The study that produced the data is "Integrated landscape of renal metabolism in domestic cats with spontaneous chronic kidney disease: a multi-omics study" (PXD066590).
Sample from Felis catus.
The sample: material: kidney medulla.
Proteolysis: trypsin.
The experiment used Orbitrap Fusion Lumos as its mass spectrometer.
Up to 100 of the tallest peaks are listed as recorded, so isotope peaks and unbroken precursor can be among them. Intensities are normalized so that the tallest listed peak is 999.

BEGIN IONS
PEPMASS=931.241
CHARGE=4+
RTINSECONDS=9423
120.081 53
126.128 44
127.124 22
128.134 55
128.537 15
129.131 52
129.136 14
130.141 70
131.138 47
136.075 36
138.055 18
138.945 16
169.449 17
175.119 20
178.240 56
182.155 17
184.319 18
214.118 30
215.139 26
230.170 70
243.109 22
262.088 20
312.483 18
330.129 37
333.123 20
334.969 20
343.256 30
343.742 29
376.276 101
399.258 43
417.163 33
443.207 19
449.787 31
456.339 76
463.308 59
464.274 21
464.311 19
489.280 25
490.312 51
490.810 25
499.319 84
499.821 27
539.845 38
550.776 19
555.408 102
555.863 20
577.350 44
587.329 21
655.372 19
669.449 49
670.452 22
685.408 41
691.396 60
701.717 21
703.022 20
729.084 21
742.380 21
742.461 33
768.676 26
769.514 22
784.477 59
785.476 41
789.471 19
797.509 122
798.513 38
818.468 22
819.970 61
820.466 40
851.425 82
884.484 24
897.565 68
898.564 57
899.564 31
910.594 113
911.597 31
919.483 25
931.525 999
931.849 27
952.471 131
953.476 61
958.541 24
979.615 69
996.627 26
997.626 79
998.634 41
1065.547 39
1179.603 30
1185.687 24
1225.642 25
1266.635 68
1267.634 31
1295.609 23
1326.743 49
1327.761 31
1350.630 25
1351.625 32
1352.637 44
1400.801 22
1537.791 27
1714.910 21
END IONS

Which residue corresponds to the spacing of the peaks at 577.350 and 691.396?
Between the peaks lies a gap of 114.046, matching asparagine (N), for which the residue mass is 114.043.

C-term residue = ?
K, lysine.

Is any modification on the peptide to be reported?
Yes, the peptide has a TMT 6/10/11-plex tag on the N-terminus, carbamidomethylation on C16, carbamidomethylation on C26 and a TMT 6/10/11-plex tag on K30.

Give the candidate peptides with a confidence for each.
1. [+229.1629]-ILVNQLSVDDVNVLTC[+57.0215]ATGTLSNLTC[+57.0215]NNSK[+229.1629] (0.99)

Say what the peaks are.
y1 376.276 | y2 463.308 | y3 577.350 | y4 691.396 | y5 851.425 | y6 952.471 | y7 1065.547 | y8 1179.603 | y9 1266.635 | y12 1537.791 | b1 343.256 | b2 456.339 | b3 555.408 | b4 669.449 | b5 797.509 | b6 910.594 | b7 997.626 | b10 1326.743 | b7-H2O 979.615 | a5 769.514 | internal-VN 214.118 | internal-LT 215.139 | internal-NQ 243.109 | internal-TC[+57.0215] 262.088 | internal-VDD 330.129 | internal-TC[+57.0215]A 333.123 | internal-SVDD 417.163 | tag ion 230.170 | tag reporter 126.128 | tag reporter 127.124 | tag reporter 128.134 | tag reporter 129.131 | tag reporter 129.136 | tag reporter 130.141 | tag reporter 131.138 | y2 isotope 464.311 | b4 isotope 670.452 | b5 isotope 798.513 | b6 isotope 911.597 | y6 isotope 953.476 | b7 isotope 998.634 | y9 isotope 1267.634